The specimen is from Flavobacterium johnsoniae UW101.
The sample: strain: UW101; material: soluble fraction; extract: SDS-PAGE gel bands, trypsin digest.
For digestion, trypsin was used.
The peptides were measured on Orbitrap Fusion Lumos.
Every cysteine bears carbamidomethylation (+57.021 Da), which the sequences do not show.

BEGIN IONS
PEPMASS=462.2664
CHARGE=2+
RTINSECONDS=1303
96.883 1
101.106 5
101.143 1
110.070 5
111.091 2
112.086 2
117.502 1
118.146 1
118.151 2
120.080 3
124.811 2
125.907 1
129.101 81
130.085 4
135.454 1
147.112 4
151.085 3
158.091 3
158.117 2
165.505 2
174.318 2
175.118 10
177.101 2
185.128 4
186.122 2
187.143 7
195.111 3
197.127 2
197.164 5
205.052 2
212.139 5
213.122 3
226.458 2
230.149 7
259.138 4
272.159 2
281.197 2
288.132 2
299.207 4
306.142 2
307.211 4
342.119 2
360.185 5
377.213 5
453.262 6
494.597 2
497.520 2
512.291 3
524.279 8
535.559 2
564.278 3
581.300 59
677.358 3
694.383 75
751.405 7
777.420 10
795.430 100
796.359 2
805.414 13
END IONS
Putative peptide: KTIGFTTR (confidence 0.99)
Molecular formula: C41H70N12O12
Calculated mass: 922.5236 Da
Precursor mass error: -5.8 ppm
Explained intensity: 63%
Cleavages seen: 6 of 7
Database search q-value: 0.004
From protein: UspA domain protein (Fjoh_2708, A5FGE1)
Protein positions: 156-163
Neutral mass: 922.518 Da
Ion assignments: 175.118 (y1) | 377.213 (y3) | 524.279 (y4) | 581.300 (y5) | 694.383 (y6) | 795.430 (y7) | 230.149 (b2) | 158.091 (y1-NH3) | 259.138 (y2-NH3) | 360.185 (y3-NH3) | 564.278 (y5-NH3) | 677.358 (y6-NH3) | 777.420 (y7-H2O) | 212.139 (b2-H2O) | 213.122 (b2-NH3) | 101.106 (a1) | 453.262 (parent-H2O++) | 272.159 (internal-TIG) | 288.132 (internal-GFT-H2O) | 306.142 (internal-GFT) | 112.086 (immonium R-NH3) | 120.080 (immonium F)